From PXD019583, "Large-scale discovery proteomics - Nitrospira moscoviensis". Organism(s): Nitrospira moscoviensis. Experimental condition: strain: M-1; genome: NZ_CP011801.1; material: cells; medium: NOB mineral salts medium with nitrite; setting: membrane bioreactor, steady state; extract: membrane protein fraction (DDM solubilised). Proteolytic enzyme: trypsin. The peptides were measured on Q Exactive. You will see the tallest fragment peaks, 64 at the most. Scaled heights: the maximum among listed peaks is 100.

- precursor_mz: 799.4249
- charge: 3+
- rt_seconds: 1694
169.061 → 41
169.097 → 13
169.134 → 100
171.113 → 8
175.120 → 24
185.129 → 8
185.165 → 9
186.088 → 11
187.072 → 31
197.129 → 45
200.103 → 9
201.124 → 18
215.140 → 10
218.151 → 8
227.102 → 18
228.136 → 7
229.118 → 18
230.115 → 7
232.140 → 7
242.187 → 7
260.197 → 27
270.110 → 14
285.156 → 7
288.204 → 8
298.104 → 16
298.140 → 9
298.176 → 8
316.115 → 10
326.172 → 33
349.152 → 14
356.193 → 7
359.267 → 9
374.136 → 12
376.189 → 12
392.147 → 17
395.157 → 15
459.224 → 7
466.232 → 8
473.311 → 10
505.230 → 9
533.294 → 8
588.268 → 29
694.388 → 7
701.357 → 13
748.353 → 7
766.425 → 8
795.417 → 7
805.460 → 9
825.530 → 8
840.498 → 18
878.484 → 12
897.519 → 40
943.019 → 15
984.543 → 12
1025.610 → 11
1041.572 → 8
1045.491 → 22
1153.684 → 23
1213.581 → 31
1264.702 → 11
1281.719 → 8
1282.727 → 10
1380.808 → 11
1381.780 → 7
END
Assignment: EGEPVEFDIVQGAKGPQAANVLK
Est. probability: 0.99
Modified residues: none
Molecular formula: C106H170N28O35
Theoretical neutral mass: 2395.2383 Da
Error: +6.1 ppm
Matched intensity: 48%
Bonds covered: 13 of 22
Protein: DNA-binding transcriptional repressor (cspE, A0A0K2GBE9)
Neutral mass: 2395.253 Da
Order taken from the database: E1-G2, P4-V5, F7-I9, G12-A13, P16-A19, L22-K23
Ion assignments: 260.20 (y2); 359.27 (y3); 473.31 (y4); 840.50 (y8); 897.52 (y9); 1025.61 (y10); 1153.68 (y12); 1281.72 (y13); 1380.81 (y14); 878.48 (y17^2+); 943.02 (y18^2+); 694.39 (y20^3+); 187.07 (b2); 316.12 (b3); 242.19 (y2-H2O); 1264.70 (y13-NH3); 169.06 (b2-H2O); 298.10 (b3-H2O); 395.16 (b4-H2O); 285.16 (VQG internal); 326.17 (EPV internal); 356.19 (VQGA internal); 374.14 (EFD-H2O internal); 376.19 (VEF internal); 392.15 (EFD internal); 505.23 (EFDI internal); 588.27 (PVEFD internal); 701.36 (PVEFDI internal); 1282.73 (y13 iso1)